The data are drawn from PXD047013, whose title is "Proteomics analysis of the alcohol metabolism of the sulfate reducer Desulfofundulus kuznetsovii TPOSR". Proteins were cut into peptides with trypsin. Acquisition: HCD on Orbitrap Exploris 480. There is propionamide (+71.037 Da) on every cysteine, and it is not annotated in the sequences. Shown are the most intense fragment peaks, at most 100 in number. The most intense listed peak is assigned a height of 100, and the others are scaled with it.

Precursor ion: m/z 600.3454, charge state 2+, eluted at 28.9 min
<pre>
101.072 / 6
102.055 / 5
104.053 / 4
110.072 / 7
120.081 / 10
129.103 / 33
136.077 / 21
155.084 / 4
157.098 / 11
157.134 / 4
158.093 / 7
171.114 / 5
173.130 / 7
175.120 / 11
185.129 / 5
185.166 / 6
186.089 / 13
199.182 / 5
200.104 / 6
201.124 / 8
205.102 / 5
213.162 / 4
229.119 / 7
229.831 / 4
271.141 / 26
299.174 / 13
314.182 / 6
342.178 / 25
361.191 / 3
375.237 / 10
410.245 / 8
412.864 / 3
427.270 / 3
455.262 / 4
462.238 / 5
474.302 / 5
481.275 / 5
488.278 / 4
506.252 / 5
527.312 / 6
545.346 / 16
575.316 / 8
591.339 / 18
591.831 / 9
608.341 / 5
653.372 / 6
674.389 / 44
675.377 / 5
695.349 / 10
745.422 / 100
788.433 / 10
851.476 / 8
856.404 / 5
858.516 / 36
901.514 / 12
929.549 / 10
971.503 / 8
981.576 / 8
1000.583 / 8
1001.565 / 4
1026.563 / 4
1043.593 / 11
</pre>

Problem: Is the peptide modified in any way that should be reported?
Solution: Negative.

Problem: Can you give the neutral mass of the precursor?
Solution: The m/z less the proton mass (1.00728), all multiplied by 2, is 1198.676 Da.

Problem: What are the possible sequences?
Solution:
  GVNALAEAVRVT, confident

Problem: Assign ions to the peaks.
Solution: 102.055 = y1-H2O | 129.103 = a2 | 157.098 = b2 | 157.134 = internal AL-CO | 158.093 = internal NA-CO | 171.114 = internal AV | 185.129 = internal AL | 186.089 = internal NA | 201.124 = y2-H2O | 271.141 = b3 | 299.174 = internal NAL | 314.182 = a4 | 342.178 = b4 | 375.237 = y3 | 427.270 = a5 | 455.262 = b5 | 474.302 = y4 | 545.346 = y5 | 591.339 = precursor-H2O^2 | 591.831 = precursor-NH3^2 | 674.389 = y6 | 745.422 = y7 | 858.516 = y8 | 929.549 = y9 | 1026.563 = y10-NH3 | 1043.593 = y10

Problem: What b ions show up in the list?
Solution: b2, b3, b4 and b5.

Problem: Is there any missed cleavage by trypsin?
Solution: Missed cleavage count: 1; located after R10.

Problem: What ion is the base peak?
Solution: At m/z 745.422 the ion is y7, which denotes the last 7 residues (AEAVRVT), charge 1+.